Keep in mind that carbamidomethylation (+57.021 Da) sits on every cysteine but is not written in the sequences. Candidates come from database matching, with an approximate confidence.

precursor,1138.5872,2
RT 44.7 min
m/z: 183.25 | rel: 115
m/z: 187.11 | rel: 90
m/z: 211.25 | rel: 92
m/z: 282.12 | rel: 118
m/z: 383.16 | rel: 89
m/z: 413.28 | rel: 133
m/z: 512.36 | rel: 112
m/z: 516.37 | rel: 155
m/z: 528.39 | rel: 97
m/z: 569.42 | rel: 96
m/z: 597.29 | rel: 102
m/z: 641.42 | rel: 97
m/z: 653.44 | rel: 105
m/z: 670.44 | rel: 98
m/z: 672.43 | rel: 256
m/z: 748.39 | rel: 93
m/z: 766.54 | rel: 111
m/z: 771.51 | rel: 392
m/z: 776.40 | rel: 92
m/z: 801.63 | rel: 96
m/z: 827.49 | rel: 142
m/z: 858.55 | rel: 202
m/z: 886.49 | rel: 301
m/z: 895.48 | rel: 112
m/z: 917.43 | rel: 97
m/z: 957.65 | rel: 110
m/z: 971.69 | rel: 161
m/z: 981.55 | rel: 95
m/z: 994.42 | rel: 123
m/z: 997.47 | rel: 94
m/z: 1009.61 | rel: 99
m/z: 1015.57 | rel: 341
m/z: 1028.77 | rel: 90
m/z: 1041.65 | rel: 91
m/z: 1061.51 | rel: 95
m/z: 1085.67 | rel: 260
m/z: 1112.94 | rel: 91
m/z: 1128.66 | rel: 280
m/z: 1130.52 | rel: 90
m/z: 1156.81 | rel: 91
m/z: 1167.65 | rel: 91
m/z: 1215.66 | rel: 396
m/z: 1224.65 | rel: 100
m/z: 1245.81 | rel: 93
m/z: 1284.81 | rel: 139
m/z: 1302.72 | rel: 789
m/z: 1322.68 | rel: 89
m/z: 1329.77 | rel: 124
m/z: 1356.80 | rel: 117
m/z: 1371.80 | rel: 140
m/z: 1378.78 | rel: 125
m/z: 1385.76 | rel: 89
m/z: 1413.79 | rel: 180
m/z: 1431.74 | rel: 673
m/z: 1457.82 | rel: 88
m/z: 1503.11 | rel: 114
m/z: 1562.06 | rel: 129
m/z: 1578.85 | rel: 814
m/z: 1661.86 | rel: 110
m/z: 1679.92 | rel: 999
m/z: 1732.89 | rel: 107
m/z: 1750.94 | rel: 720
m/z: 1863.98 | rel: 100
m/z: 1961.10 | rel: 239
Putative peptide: SVEPIATFESSLEDVGVELVR
Posterior probability: 0.99
Formula: C100H162N24O36
Theoretical neutral mass: 2275.1584 Da
Precursor error: +0.7 ppm
Explained intensity: 65%
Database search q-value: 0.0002
Precursor neutral mass: 2275.160 Da
Order taken from the database: S1-V2, E18-R21
Peak annotations:
| m/z | ion |
|---|---|
| 187.11 | b_2 |
| 413.28 | b_4 |
| 516.37 | y_4 |
| 569.42 | a_6 |
| 597.29 | b_6 |
| 670.44 | a_7 |
| 672.43 | y_6 |
| 771.51 | y_7 |
| 827.49 | b_8-H2O |
| 886.49 | y_8 |
| 997.47 | y_9-H2O |
| 1015.57 | y_9 |
| 1061.51 | b_10 |
| 1128.66 | y_10 |
| 1215.66 | y_11 |
| 1284.81 | y_12-H2O |
| 1302.72 | y_12 |
| 1413.79 | y_13-H2O |
| 1431.74 | y_13 |
| 1578.85 | y_14 |
| 1661.86 | b_16 |
| 1679.92 | y_15 |
| 1732.89 | y_16-H2O or a_17 |
| 1750.94 | y_16 |
| 1863.98 | y_17 |
| 1961.10 | y_18 |

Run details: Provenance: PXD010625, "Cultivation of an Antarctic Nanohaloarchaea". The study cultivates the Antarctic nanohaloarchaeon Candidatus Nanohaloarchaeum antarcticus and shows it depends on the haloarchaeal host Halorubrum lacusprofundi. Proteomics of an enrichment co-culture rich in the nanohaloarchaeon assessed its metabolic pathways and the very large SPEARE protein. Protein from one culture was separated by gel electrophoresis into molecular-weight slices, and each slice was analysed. Experimental condition: run type: fraction series; organism: Candidatus Nanohaloarchaeum antarcticus with Halorubrum lacusprofundi (enrichment co-culture); material: cells (whole cell protein extract); extract: SDS-PAGE gel slice, in-gel trypsin digest; fraction: gel slice below 52 kDa. Digestion of the proteins employed trypsin. The data come from Orbitrap Fusion Lumos. MS2 resolution: low (0.5 m/z tolerance).